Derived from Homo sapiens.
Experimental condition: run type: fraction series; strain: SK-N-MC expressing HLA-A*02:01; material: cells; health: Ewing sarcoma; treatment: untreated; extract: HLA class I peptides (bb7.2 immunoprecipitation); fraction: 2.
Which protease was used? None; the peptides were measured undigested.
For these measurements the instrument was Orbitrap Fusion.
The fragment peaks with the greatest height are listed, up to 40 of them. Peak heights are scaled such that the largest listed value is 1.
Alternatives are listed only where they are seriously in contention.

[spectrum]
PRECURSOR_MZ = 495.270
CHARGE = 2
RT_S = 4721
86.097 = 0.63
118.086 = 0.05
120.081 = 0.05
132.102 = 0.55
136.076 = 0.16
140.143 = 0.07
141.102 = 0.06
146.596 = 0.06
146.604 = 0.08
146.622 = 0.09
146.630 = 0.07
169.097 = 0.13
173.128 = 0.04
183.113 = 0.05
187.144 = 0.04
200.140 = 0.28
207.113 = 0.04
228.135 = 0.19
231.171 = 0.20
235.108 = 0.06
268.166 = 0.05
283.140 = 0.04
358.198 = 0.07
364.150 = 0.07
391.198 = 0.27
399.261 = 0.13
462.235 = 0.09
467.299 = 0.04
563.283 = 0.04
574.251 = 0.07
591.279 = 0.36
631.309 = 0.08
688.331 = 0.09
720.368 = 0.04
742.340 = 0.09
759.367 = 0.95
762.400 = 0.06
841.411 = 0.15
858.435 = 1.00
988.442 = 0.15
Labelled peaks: 86.097: immonium L/I; 132.102: y1; 136.076: immonium Y; 141.102: internal PA-CO; 169.097: internal PA; 200.140: a2; 207.113: internal YA-CO; 228.135: b2; 231.171: y2; 235.108: internal YA; 268.166: internal PAV; 364.150: internal YAE; 391.198: b3; 399.261: y4; 462.235: b4; 563.283: a5; 574.251: b5-NH3; 591.279: b5; 688.331: b6; 742.340: b7-NH3; 759.367: b7; 762.400: y7; 841.411: b8-NH3; 858.435: b8
Peptide call: NLYAEPAVL
Confidence: very strong, 99%
Elemental formula: C46H72N10O14
Monoisotopic mass: 988.5229 Da
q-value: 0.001
Precursor neutral mass: 988.525 Da
Stretches of unproven order: N1-L2